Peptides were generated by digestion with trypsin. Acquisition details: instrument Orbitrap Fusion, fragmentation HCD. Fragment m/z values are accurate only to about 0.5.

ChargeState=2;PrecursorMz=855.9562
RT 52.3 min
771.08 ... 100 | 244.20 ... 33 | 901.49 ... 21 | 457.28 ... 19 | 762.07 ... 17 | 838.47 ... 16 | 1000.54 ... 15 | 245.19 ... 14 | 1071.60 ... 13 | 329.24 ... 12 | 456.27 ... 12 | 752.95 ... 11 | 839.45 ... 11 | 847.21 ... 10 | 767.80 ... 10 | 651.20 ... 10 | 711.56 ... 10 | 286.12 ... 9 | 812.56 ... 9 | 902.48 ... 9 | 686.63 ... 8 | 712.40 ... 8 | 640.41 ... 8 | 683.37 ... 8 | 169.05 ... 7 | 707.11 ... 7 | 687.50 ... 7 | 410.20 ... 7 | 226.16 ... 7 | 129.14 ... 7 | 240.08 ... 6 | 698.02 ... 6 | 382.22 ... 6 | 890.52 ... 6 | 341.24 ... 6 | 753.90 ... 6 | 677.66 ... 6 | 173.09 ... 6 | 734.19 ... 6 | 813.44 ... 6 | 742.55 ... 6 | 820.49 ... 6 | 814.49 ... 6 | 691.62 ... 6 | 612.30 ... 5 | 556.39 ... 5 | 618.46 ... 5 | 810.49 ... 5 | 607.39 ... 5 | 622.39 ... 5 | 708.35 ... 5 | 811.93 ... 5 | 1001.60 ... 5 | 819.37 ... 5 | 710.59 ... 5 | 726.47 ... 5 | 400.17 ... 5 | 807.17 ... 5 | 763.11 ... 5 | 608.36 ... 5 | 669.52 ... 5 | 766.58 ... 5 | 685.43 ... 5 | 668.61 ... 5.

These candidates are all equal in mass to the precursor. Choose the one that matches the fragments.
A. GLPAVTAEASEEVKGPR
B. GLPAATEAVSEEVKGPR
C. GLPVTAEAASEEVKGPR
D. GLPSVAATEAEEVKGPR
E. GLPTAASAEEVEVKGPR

B
How many b and y ions match? 10 for A, 16 for B, 11 for C, 7 for D and 7 for E.

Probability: 99%
Peaks accounted for: 329.24 y3 | 457.28 y4 | 556.39 y5 | 685.43 y6 | 814.49 y7 | 901.49 y8 | 1000.54 y9 | 1071.60 y10 | 771.08 y15++ | 410.20 b5 | 640.41 b7 | 810.49 b9 | 762.07 y15-H2O++ | 622.39 b7-H2O | 382.22 a5 | 612.30 a7 | 711.56 b15-H2O++ or b8 | 847.21 prec-H2O++ | 902.48 y8 13C | 1001.60 y9 13C